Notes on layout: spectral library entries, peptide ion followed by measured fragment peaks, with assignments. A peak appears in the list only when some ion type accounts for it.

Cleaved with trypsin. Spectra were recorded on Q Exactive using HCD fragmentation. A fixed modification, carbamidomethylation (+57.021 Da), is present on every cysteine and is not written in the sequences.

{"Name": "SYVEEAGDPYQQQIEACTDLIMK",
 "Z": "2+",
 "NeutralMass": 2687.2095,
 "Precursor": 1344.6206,
 "mzs": [251.103,278.154,350.171,358.162,391.238,479.214,590.246,608.255,619.352,661.282,679.292,720.397,833.325,851.341,880.428,919.445,951.465,1080.506,1111.458,1193.593,1239.513,1321.650,1432.685,1449.707,1560.740,1577.771,1820.863,1837.885,2009.943,2080.974],
 "intensities": [19,21,13,9,12,16,11,15,9,11,16,11,9,27,23,25,28,43,10,26,9,26,11,27,13,19,9,100,31,13],
 "ann": ["b(2)","y(2)","b(3)","VEE internal","y(3)","b(4)","b(5)-H2O","b(5)","y(5)","b(6)-H2O","b(6)","y(6)","b(8)-H2O","b(8)","y(7)","y(15)^2","y(8)","y(9)","b(10)","y(10)","b(11)","y(11)","y(12)-NH3","y(12)","y(13)-NH3","y(13)","y(15)-NH3","y(15)","y(17)","y(18)"]}
Probability: 0.99